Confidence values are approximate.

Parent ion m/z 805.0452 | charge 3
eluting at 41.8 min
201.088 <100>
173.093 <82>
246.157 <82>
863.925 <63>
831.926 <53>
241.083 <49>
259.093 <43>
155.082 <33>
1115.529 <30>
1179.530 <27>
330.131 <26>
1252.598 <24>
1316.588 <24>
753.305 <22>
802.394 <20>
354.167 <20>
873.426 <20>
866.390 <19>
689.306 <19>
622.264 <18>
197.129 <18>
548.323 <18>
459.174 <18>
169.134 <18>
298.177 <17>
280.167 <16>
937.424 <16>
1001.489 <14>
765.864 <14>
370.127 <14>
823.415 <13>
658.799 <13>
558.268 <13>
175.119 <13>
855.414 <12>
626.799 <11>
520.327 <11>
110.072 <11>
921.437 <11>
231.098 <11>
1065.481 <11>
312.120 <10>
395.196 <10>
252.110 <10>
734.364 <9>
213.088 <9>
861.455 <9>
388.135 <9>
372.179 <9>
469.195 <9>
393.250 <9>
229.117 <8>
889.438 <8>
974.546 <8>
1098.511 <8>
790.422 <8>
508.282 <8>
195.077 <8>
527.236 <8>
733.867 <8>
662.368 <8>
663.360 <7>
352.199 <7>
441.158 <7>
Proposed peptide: AEEELDPVTLHNQALMNM(+15.99)DAR [98%]
Modifications: oxidation on M18
Theoretical neutral mass: 2412.1050 Da
Bonds covered: 15 of 20
Observed mass: 2412.114 Da
Order not fixed by the main ion series: A1-E2, P7-V8, T9-L10, N17-D19
Fragment matches: {"175.12": "y1", "246.16": "y2", "622.26": "y5", "753.31": "y6", "866.39": "y7", "937.42": "y8", "1065.48": "y9", "1179.53": "y10", "1316.59": "y11", "658.80": "y11^2", "765.86": "y13^2", "863.93": "y15^2", "921.44": "y16^2", "201.09": "b2", "330.13": "b3", "459.17": "b4", "558.27": "y5-CH4SO", "689.31": "y6-CH4SO", "802.39": "y7-CH4SO", "873.43": "y8-CH4SO", "1001.49": "y9-CH4SO", "1115.53": "y10-CH4SO", "1252.60": "y11-CH4SO", "626.80": "y11-CH4SO^2", "733.87": "y13-CH4SO^2", "831.93": "y15-CH4SO^2", "855.41": "y15-NH3^2", "889.44": "y16-CH4SO^2", "1098.51": "y19-NH3^2", "312.12": "b3-H2O", "173.09": "a2", "169.13": "internal PV-CO", "197.13": "internal PV", "213.09": "internal DP", "229.12": "internal LD", "231.10": "internal EE-CO", "241.08": "internal EE-H2O", "252.11": "internal HN", "259.09": "internal EE", "280.17": "internal PVT-H2O", "298.18": "internal PVT", "352.20": "internal TLH", "354.17": "internal EEL-H2O", "370.13": "internal EEE-H2O", "372.18": "internal EEL", "388.14": "internal EEE", "548.32": "internal PVTLH", "662.37": "internal PVTLHN", "110.07": "imm(H)", "734.36": "y13-CH4SO^2+i"}

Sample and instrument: This sample is of Homo sapiens origin. The proteins underwent trypsin digestion. Note that fragmentation was by HCD.